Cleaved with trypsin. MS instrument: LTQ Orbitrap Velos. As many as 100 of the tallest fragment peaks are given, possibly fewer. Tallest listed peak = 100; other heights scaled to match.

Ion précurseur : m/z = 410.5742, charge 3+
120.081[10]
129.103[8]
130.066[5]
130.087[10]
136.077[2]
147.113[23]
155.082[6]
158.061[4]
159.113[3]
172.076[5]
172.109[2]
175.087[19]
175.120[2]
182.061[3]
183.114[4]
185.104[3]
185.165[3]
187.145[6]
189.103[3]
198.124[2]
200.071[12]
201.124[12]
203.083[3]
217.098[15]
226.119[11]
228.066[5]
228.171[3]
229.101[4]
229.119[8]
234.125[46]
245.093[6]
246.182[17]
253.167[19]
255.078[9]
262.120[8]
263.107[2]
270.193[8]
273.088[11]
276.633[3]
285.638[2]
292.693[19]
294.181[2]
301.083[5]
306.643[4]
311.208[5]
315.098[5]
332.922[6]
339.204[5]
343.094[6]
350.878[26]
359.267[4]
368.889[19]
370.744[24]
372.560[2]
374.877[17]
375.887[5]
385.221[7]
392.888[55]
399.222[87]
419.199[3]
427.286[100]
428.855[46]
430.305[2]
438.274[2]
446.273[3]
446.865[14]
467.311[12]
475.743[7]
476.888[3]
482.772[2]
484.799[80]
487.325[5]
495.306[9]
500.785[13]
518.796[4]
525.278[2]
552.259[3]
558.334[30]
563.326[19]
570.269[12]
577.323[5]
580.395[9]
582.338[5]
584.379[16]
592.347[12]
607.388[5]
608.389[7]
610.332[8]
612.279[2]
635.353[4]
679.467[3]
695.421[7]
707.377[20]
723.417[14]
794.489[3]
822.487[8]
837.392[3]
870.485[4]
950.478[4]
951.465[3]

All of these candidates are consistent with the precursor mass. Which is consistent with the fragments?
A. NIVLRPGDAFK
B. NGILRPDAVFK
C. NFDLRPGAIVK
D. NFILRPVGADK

Which one? C, NFDLRPGAIVK. b and y ions that find a matching peak: 4 for A, 3 for B, 12 for C and 4 for D.

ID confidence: 99%
Fragment assignments:
427.286: y8^2
484.799: y9^2
234.125: a2
558.334: y10^2
370.744: y7^2
147.113: y1
292.693: y6^2
246.182: y2
584.379: y6
226.119: int. PGA
120.081: imm. F
130.087: y1-NH3
129.103: y1-H2O
262.120: b2
385.221: int. DLR
245.093: b2-NH3
339.204: int. PGAI
487.325: y5
359.267: y3
228.171: y2-H2O
430.305: y4
438.274: int. PGAIV
372.560: y10^3